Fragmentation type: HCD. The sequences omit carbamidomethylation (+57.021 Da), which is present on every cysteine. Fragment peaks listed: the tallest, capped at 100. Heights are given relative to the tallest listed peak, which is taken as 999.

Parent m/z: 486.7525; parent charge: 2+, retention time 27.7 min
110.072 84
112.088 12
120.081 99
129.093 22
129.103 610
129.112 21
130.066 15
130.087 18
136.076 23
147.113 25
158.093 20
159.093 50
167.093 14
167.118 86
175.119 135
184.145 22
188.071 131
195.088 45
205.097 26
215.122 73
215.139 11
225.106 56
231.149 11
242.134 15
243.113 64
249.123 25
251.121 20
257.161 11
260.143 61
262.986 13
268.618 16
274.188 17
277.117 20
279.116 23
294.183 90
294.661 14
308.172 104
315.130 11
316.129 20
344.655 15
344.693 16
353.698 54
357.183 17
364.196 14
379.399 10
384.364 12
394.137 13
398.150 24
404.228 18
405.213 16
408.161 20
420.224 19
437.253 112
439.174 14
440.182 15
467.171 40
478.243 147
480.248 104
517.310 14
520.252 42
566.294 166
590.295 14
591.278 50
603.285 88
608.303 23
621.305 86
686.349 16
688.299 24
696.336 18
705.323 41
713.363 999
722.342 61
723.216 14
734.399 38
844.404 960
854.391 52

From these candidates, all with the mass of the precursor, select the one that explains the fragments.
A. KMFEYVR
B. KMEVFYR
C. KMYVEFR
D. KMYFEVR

A
Looking at matched b and y ions, we get 8 for A, 5 for B, 5 for C and 6 for D.

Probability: 99%
Ions assigned:
y5+: 713.363
y6+: 844.404
y4+: 566.294
precursor-NH3++: 478.243
y1+: 175.119
y3+: 437.253
immonium F: 120.081
b2-NH3+: 243.113
b2+: 260.143
int. FE-CO: 249.123
immonium Y: 136.076
int. MF: 279.116
immonium R: 129.112
y1-NH3+: 158.093
int. MF-CO: 251.121
int. FE: 277.117
int. MFE: 408.161
y3-NH3+: 420.224
y5-NH3+: 696.336
y2+: 274.188
y5++: 357.183
b2-H2O+: 242.134
int. FEY: 440.182
immonium R-NH3: 112.088
y2-NH3+: 257.161